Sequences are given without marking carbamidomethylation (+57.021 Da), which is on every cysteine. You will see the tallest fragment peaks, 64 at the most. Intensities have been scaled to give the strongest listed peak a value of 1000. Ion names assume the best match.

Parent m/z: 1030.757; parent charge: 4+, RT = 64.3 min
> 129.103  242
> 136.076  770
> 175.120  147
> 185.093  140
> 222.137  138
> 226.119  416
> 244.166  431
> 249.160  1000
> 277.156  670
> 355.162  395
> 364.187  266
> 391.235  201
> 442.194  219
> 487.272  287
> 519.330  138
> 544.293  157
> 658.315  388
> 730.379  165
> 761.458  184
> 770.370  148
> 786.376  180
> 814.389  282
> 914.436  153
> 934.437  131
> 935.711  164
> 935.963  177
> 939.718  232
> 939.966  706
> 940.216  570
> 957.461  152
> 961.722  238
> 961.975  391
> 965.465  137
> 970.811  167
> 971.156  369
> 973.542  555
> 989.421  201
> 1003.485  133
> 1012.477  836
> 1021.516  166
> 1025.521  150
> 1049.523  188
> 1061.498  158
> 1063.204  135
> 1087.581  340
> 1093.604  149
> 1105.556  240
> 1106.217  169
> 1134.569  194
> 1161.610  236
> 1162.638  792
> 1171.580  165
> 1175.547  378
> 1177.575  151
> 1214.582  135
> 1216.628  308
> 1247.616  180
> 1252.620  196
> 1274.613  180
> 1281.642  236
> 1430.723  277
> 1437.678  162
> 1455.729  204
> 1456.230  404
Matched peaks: y_2 +PK 244.166; y_3 +F 391.235; y_4 +K 519.330; y_6 +LE 761.458; y_8 +PD 973.542; y_8(2+) 487.272; y_9 +N 1087.581; y_9(2+) 544.293; y_10 +E 1216.628; y_12 +DV 1430.723; y_19(2+) 1105.556; y_25(2+) 1455.729; y_30(3+) 1134.569; y_31(3+) +E 1177.575; y_33(3+) +PQ 1252.620; y_33(4+) 939.718; b_2 +LY 277.156; b_3 +S 364.187; y_1-18 129.103; b_18-17(2+) 1003.485; a_2 249.160; internal PQE 355.162; internal SPQE 442.194; internal PDLEKF 730.379; Imm-Y 136.076; y_33(4+) 13C 939.966; y_33(4+) 13C2 940.216; y_25(2+) 13C 1456.230
Peptide candidates:
* LYSPQESGALYPHDTHLLHNTSQVDVENPDLEKFPK at M+1	fair
* LYSPQESGALYPHDTHLLHN[Deamidated]TSQVDVENPDLEKFPK	speculative
* LYSPQ[Deamidated]ESGALYPHDTHLLHNTSQVDVENPDLEKFPK	speculative
From protein: Bifunctional peptidase and arginyl-hydroxylase JMJD5 (KDM8, Q8N371)
Residues: 340-375
Species: Homo sapiens

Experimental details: The sample comes from Homo sapiens. The digest was prepared with trypsin. Ion dissociation was performed by HCD.